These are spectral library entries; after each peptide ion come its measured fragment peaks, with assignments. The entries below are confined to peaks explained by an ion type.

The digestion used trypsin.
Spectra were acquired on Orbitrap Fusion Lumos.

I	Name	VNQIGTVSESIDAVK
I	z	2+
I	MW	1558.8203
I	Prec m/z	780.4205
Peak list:
(147.113 21) [y1]
(173.128 12) [int. TV-CO]
(186.124 11) [a2]
(197.093 9) [b2-NH3]
(201.123 19) [int. TV]
(214.119 40) [b2]
(214.156 14) [int. QI-CO]
(242.151 13) [int. QI]
(243.109 30) [int. NQ]
(246.180 11) [y2]
(317.219 21) [y3]
(325.152 21) [b3-NH3]
(342.178 69) [b3]
(432.245 27) [y4]
(632.366 17) [y6]
(761.404 15) [y7]
(848.437 60) [y8]
(947.497 20) [y9]
(1048.569 12) [y10]
(1087.559 14) [y11-H2O]
(1105.573 100) [y11]
(1218.646 28) [y12]
Posterior probability: 0.99